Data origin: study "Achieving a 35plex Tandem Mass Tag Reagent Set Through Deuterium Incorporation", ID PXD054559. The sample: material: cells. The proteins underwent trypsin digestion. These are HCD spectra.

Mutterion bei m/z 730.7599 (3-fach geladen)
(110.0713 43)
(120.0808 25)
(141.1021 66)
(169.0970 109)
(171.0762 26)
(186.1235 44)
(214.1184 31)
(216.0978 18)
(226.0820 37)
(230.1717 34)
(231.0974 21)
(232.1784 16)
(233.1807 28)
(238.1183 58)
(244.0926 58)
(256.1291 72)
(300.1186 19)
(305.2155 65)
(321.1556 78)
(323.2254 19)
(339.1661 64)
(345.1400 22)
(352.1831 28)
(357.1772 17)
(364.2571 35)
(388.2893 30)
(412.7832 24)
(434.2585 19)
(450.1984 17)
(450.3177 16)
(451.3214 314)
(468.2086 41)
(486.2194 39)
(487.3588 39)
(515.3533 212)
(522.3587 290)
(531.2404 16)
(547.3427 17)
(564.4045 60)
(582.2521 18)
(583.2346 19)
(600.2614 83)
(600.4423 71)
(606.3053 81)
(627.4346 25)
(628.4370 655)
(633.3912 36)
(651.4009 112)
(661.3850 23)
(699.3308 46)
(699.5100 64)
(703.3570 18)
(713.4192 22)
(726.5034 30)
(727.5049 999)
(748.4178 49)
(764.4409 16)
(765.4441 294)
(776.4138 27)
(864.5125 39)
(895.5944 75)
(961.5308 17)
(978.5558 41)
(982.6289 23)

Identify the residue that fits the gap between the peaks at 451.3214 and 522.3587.
The spacing of 71.0373 matches alanine (A), whose residue mass is 71.0371.

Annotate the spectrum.
451.3214 (y1), 522.3587 (y2), 651.4009 (y3), 765.4441 (y4), 864.5125 (y5), 978.5558 (y6), 515.3533 (b2), 628.4370 (b3), 727.5049 (b4), 895.5944 (b6), 982.6289 (b7), 633.3912 (y3-H2O), 748.4178 (y4-NH3), 961.5308 (y6-NH3), 487.3588 (a2), 600.4423 (a3), 699.5100 (a4), 141.1021 (internal PA-CO), 169.0970 (internal PA), 186.1235 (internal NV-CO), 214.1184 (internal NV), 216.0978 (internal EN-CO), 226.0820 (internal EN-H2O), 231.0974 (internal TE), 238.1183 (internal PAS-H2O), 244.0926 (internal EN), 256.1291 (internal PAS), 345.1400 (internal TEN), 357.1772 (internal PAST), 486.2194 (internal PASTE), 600.2614 (internal PASTEN), 305.2155 (tag ion)

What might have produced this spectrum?
#1 [+304.2071]-PLLVPASTENVNEAK[+304.2071]	99%

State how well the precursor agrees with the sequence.
Error +1.2 ppm vs. calculated m/z 730.7590.

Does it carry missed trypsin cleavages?
No, none.